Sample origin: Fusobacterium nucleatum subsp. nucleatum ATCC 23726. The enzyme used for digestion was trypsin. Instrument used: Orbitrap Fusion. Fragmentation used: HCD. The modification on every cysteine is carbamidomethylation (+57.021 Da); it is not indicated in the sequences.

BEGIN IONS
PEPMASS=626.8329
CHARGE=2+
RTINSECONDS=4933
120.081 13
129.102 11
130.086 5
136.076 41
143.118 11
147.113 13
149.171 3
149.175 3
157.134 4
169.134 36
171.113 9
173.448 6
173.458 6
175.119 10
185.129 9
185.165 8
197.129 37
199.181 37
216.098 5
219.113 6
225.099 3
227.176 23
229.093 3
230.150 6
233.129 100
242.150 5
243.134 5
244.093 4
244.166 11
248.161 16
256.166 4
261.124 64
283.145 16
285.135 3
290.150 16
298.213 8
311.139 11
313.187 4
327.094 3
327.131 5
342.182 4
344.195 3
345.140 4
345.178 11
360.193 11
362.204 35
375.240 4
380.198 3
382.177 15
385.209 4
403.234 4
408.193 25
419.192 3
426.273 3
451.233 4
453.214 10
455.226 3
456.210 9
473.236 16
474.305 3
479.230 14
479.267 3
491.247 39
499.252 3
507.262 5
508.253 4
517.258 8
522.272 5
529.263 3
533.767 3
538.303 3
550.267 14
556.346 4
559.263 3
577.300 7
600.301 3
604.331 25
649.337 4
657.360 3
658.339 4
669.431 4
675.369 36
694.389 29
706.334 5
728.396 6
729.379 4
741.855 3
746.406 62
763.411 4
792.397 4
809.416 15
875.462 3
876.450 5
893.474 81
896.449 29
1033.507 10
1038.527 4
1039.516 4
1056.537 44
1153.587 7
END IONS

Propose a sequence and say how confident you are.
VPYFAAIENTK
Confidence: high
Alternatives: n/a

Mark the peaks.
120.08  imm. F
129.10  y1-18
130.09  y1-17
136.08  imm. Y
147.11  y1
157.13  internal AI-28
169.13  a2
185.13  internal AI
197.13  b2
216.10  internal NT
219.11  internal FA
230.15  y2-18
233.13  internal PY-28
243.13  internal IE
244.09  internal EN
248.16  y2
256.17  internal AAI
261.12  internal PY
283.15  internal YF-28
290.15  internal FAA
311.14  internal YF
327.13  internal ENT-18
342.18  b3-18
344.20  y3-18
345.14  internal ENT
345.18  y3-17
360.19  b3
362.20  y3
382.18  internal YFA
385.21  internal AAIE
403.23  internal FAAI
408.19  internal PYF
453.21  internal YFAA
473.24  y4-18
479.23  internal PYFA
479.27  a4
491.25  y4
507.26  b4
550.27  internal PYFAA
577.30  y10(2+)
604.33  y5
649.34  b6
657.36  y6-18
658.34  y6-17
675.37  y6
728.40  y7-18
729.38  y7-17
746.41  y7
875.46  y8-18
876.45  y8-17
893.47  y8
1038.53  y9-18
1039.52  y9-17
1056.54  y9
1153.59  y10

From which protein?
3-hydroxyacyl-[acyl-carrier-protein] dehydratase FabZ (fabZ, D5RAK3), residues 81 to 91.

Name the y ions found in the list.
y1, y2, y3, y4, y5, y6, y7, y8, y9 and y10.